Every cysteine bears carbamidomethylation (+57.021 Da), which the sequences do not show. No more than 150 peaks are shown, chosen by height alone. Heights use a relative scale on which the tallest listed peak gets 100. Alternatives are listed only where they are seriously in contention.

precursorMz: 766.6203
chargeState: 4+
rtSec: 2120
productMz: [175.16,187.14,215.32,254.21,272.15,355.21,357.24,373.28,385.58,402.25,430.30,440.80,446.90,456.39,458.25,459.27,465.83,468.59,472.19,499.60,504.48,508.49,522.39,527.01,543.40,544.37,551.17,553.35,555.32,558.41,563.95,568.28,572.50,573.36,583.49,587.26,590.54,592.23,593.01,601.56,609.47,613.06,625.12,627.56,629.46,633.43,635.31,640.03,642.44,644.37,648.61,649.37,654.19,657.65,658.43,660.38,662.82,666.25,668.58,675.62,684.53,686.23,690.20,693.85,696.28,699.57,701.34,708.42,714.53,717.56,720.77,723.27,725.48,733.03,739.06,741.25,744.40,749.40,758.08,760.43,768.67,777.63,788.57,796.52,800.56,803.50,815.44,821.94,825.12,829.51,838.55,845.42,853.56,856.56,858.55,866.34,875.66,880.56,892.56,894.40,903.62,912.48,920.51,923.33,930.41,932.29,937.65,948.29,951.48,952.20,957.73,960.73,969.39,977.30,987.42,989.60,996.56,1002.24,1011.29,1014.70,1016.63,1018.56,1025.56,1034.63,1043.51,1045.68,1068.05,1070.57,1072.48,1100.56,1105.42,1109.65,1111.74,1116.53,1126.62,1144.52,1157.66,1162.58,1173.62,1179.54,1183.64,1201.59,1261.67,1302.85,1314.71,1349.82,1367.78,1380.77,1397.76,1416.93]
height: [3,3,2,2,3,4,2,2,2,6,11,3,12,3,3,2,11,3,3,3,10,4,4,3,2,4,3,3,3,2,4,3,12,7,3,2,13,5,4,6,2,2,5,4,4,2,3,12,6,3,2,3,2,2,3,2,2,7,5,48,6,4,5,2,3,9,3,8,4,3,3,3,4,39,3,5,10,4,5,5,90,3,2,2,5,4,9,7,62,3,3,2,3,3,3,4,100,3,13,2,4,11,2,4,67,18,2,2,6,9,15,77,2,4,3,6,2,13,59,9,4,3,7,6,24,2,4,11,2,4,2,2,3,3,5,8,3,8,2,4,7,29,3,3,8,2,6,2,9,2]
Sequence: TYHGIGDADITGLTLADAVGDDSYPDVRR, 99%
Molecular formula: C131H203N37O48 | Bond coverage: 19 of 28 | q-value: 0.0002 | Residues whose order the peaks leave open: T1-H3, G4-D7, G20-D21, S23-Y24, P25-D26, V27-R28
Annotation: 175.16 (y1+) | 402.25 (b3+) | 430.30 (y3+) | 446.90 (y7++) | 465.83 (b9++) | 504.48 (y8++) | 590.54 (y10++) | 640.03 (y11++) | 642.44 (y5+) | 675.62 (y12++) | 699.57 (b14-H2O++) | 733.03 (y13++) | 744.40 (b7+) | 768.67 (y14++) | 815.44 (b8+) | 825.12 (y15++) | 875.66 (y16++) | 892.56 (y7+) | 912.48 (b9-H2O+) | 930.41 (b9+) | 932.29 (y17++) | 960.73 (y18++) | 1002.24 (y19-H2O++) | 1011.29 (y19++) | 1025.56 (b10-H2O+) | 1043.51 (b10+) | 1144.52 (b11+) | 1162.58 (y10-NH3+) | 1179.54 (y10+) | 1201.59 (b12+) | 1314.71 (b13+) | 1397.76 (b14-H2O+)

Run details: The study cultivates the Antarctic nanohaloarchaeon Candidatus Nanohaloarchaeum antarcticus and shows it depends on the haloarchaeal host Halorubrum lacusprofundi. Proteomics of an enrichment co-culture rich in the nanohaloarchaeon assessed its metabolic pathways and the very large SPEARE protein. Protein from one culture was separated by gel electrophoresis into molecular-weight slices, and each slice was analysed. Conditions of this sample: run type: fraction series; organism: Candidatus Nanohaloarchaeum antarcticus with Halorubrum lacusprofundi (enrichment co-culture); material: cells (whole cell protein extract); extract: SDS-PAGE gel slice, in-gel trypsin digest; fraction: gel slice 95-175 kDa. Digested with trypsin. Run on Orbitrap Fusion Lumos. Expect fragment mass errors of up to 0.5 m/z.